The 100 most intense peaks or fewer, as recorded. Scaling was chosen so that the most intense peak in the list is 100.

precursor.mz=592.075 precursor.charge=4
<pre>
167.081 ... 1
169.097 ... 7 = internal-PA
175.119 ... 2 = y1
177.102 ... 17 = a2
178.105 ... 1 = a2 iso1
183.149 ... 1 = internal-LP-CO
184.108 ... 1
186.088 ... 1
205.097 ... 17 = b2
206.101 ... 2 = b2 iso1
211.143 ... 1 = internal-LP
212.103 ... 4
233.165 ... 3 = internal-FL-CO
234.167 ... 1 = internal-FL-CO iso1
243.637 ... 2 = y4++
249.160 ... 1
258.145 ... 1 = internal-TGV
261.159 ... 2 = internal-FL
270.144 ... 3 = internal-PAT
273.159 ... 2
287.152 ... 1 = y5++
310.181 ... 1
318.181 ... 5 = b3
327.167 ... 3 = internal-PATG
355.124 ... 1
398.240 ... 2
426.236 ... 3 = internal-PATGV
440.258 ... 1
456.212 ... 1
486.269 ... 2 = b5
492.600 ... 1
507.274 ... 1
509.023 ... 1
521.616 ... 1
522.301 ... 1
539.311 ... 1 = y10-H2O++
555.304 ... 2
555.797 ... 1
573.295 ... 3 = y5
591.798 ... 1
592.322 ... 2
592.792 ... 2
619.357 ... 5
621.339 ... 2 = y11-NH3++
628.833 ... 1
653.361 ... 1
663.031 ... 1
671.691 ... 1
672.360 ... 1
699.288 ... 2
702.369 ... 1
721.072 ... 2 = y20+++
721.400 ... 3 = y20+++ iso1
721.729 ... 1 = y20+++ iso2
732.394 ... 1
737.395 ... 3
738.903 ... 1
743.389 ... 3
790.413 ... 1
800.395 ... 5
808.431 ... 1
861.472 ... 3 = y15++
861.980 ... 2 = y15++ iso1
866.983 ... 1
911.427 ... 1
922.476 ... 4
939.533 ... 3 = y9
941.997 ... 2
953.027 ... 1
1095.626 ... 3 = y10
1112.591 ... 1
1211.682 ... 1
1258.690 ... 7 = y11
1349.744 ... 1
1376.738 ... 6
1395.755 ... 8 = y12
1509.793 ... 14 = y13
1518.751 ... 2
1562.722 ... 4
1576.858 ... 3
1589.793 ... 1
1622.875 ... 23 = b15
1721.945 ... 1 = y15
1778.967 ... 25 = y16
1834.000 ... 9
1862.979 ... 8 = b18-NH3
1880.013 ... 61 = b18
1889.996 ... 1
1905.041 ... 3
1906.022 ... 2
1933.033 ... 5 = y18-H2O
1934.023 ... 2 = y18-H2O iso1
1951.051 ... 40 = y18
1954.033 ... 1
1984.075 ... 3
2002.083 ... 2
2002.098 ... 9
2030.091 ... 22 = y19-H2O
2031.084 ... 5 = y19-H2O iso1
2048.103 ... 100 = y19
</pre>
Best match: GFLPATGVLNHYRPVAVSPS(+27.99)VR (prob. 80%) or GFLPATGVLNHYRPVAVS(+27.99)PSVR (prob. 5%)
These differ only in where the modification sits.
Precursor neutral mass: 2364.271 Da

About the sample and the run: Sampled organism(s): Arabidopsis thaliana. Roots labeled with 150 µM biotin for 1 h; streptavidin bead enrichment of biotinylated proteins, SDS-PAGE in-gel trypsin digest, C18 StageTip cleanup; nanoLC-MS/MS on Q Exactive HF, DDA top10 HCD. Sample conditions: strain: Col-0; material: root; treatment: biotin 150 µM, 1 h; extract: streptavidin pull-down of biotinylated proteins. Digestion: trypsin. Instrument | Q Exactive HF. The software merged each recognised isotope cluster into one peak at charge 1.